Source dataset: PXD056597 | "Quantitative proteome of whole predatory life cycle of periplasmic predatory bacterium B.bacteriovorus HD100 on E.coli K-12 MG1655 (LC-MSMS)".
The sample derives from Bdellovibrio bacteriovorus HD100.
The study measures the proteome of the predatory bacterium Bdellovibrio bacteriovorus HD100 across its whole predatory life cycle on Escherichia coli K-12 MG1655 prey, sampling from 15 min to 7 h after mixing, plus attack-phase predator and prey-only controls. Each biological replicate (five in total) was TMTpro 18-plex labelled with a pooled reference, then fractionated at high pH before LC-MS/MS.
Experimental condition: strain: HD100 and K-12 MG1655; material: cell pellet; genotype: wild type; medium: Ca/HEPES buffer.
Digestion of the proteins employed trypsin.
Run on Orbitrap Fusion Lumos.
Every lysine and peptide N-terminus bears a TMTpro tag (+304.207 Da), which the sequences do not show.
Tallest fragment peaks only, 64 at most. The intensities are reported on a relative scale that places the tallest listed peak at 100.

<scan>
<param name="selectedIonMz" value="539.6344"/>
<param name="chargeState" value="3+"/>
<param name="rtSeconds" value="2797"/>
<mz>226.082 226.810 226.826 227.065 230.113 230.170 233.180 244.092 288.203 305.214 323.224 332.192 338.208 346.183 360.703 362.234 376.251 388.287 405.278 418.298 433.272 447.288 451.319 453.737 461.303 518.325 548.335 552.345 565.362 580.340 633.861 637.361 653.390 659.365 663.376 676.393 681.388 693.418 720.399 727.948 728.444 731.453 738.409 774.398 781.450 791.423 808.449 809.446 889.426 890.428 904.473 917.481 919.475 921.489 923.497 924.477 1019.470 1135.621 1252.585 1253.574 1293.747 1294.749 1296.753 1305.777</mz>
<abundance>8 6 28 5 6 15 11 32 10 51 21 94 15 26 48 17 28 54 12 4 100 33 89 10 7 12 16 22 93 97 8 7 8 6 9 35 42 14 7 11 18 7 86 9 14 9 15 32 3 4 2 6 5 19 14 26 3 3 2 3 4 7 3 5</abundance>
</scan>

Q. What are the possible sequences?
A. GAFTGADQNK
Confidence: 99%

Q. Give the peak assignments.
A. 230.113 (internal TGA), 244.092 (internal DQ), 305.214 (tag ion), 362.234 (b1), 405.278 (a2), 433.272 (b2), 451.319 (y1), 548.335 (y2-17), 552.345 (a3), 565.362 (y2), 580.340 (b3), 653.390 (a4), 663.376 (b4-18), 676.393 (y3-17), 681.388 (b4), 693.418 (y3), 720.399 (b5-18), 738.409 (b5), 781.450 (a6), 808.449 (y4), 809.446 (b6), 919.475 (y6-17), 924.477 (b7)

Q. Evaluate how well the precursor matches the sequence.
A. Calc. m/z 539.6344, error -0.1 ppm.

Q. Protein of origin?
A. Transcriptional regulator (dctD, Q6MJ90), residues 214 to 223.

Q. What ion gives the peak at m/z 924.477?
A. m/z 924.477, ion b7, the first 7 residues (GAFTGAD), charge 1+.